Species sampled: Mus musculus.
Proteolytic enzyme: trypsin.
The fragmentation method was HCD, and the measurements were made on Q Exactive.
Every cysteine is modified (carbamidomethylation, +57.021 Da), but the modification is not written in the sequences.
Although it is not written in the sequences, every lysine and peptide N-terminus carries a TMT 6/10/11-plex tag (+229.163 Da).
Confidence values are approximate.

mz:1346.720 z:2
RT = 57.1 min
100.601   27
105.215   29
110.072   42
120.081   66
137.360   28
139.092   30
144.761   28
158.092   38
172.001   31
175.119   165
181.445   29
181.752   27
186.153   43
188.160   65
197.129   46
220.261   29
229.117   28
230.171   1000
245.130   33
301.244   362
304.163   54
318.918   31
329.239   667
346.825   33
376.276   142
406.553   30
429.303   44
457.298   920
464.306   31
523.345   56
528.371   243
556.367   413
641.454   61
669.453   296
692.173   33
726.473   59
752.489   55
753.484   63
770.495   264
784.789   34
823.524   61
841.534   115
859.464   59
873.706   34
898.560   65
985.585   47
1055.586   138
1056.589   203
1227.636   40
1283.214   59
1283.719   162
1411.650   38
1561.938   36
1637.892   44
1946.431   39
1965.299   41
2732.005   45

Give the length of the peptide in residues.
Its length is 23 residues.

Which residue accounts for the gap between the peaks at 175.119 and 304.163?
The gap amounts to 129.044; the matching residue is glutamate (E) at residue mass 129.043.

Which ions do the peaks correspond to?
- 230.171: tag ion
- 457.298: b2
- 329.239: b1
- 556.367: b3
- 301.244: a1
- 669.453: b4
- 770.495: b5
- 528.371: a3
- 175.119: y1
- 1055.586: y9-CH4SO
- 841.534: b6
- 898.560: b7
- 753.484: b5-NH3
- 641.454: a4
- 823.524: b6-H2O
- 859.464: y7
- 752.489: b5-H2O
- 304.163: y2
- 985.585: b8
- 429.303: a2
- 1227.636: y11-CH4SO
- 158.092: y1-NH3
- 229.117: int VE

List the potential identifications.
VQVLTAGSLM[Oxidation]GVGDM[Oxidation]ISQQLVER
Confidence in the match: 0.99
Not ruled out: -